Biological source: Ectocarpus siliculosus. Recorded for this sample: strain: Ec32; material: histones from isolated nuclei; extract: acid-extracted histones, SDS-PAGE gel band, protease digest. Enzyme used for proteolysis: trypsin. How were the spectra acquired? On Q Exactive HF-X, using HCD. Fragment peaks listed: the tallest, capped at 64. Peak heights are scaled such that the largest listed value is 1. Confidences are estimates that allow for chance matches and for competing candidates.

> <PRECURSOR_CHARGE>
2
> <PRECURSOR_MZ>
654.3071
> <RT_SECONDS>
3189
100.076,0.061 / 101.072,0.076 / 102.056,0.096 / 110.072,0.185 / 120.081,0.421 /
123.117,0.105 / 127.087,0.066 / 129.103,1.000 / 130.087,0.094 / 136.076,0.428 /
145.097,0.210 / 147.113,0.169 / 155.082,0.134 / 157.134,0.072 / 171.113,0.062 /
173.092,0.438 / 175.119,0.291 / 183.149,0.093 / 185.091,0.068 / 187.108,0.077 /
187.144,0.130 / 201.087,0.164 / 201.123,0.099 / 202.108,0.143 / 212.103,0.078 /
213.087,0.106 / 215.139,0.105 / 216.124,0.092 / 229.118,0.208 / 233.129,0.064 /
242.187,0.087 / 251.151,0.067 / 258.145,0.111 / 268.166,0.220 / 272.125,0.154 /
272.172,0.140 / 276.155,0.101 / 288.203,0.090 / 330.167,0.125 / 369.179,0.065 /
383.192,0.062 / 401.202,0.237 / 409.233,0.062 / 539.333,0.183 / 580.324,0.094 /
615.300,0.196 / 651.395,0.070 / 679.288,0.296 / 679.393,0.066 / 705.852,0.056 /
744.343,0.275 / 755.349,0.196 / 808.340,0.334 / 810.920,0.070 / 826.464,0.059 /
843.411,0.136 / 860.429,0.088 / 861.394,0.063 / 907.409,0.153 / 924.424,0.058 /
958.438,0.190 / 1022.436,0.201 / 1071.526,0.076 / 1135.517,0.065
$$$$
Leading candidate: ATLDVEGNWM[+15.9949]R
Assignment confidence: near certain, 99%
Formula: C55H86N16O19S | Monoisotopic mass: 1306.5976 Da | Mass error: +1.6 ppm | Bond coverage: 5 of 10 | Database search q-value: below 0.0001 | Protein match: Voltage dependent anion channel (VDAC, D8LG27) | Residues: 165-175 | Taxon: Ectocarpus siliculosus | Residues the ladder does not order: A1-T2, E6-M10
Fragment ions:
175.119: y1
808.340: y6
907.409: y7
1022.436: y8
1135.517: y9
173.092: b2
401.202: b4
615.300: y5-CH4SO
744.343: y6-CH4SO
843.411: y7-CH4SO
958.438: y8-CH4SO
1071.526: y9-CH4SO
155.082: b2-H2O
268.166: b3-H2O
383.192: b4-H2O
145.097: a2
330.167: int(TLD)
102.056: imm E